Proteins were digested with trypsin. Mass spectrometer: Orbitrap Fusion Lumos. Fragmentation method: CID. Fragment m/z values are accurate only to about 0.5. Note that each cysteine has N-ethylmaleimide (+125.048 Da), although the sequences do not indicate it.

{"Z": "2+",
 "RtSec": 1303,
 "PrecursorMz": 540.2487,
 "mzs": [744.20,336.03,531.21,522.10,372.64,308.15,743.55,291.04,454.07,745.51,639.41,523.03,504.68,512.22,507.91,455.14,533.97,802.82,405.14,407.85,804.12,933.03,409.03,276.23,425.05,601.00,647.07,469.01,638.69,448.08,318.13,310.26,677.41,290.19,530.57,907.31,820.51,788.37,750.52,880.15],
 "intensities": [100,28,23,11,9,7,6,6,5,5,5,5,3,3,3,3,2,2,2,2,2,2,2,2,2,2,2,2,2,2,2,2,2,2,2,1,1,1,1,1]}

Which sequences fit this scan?
DGYPELEEK, high, 99%

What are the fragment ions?
m/z 308.15: a3+
m/z 336.03: b3+
m/z 372.64: y6++
m/z 405.14: y3+
m/z 454.07: y7++
m/z 531.21: p-H2O++
m/z 744.20: y6+
m/z 804.12: b7+